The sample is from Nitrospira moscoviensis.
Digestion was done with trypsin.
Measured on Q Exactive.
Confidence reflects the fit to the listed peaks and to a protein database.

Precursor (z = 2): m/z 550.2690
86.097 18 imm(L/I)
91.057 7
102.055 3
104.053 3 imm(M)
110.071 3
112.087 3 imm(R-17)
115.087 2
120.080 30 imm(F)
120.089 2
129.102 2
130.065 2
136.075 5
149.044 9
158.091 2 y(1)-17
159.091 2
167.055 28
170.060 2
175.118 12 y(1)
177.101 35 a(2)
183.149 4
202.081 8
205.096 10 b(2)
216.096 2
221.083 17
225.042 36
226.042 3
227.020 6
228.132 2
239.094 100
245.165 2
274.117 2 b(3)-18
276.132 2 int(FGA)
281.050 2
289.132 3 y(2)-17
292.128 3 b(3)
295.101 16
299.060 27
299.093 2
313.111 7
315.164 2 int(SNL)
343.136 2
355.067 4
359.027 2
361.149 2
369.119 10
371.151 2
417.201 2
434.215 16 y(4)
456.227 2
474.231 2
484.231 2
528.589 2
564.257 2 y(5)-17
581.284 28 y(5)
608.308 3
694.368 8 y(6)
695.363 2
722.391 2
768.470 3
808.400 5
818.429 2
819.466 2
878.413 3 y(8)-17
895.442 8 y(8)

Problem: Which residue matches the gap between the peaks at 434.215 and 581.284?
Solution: Delta = 147.069; match: phenylalanine (F) (residue mass 147.068).

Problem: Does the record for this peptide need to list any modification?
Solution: Nope.

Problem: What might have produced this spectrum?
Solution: GFSNLFGAMR
Conf.: very high, 99%
Not ruled out: -

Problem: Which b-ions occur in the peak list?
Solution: b2 and b3.

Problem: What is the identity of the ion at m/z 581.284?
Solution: Ion: y(5). m/z: 581.284. Corresponds to the last 5 residues (FGAMR), charge 1+.

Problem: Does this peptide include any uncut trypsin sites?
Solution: No.

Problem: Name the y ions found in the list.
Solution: y1, y4, y5, y6 and y8.